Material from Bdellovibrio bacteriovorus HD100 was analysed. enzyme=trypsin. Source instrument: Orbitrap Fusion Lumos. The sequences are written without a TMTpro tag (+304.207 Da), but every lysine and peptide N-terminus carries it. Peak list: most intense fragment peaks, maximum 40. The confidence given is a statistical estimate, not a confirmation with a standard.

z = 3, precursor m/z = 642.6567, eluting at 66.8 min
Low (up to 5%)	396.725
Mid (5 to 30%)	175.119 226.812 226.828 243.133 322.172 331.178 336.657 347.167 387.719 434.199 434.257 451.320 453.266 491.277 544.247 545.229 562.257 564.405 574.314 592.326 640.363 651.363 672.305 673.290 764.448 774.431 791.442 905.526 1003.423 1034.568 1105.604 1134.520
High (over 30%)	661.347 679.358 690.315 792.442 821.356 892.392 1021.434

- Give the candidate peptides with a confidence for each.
  EGTSIIEAMQQSGDR
Chance of being right: 99%

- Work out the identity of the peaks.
  792.442 is b5 | 679.358 is b4 | 661.347 is b4-H2O | 1021.434 is y9 | 892.392 is y8 | 821.356 is y7 | 690.315 is y6 | 434.199 is y4 | 562.257 is y5 | 774.431 is b5-H2O | 764.448 is a5 | 1134.520 is y10 | 592.326 is b3 | 673.290 is y6-NH3 | 905.526 is b6 | 175.119 is y1 | 434.257 is b1 | 1034.568 is b7 | 243.133 is internal IE | 651.363 is a4 | 347.167 is y3 | 1003.423 is y9-H2O | 545.229 is y5-NH3 | 574.314 is b3-H2O | 672.305 is y6-H2O | 491.277 is b2 | 1105.604 is b8 | 336.657 is y6-H2O^2 | 544.247 is y5-H2O

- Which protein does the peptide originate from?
  NADH dehydrogenase (AZI87_02975, A0A162GIJ8), residues 15 to 29; the same sequence is also encoded elsewhere (other genes: 3).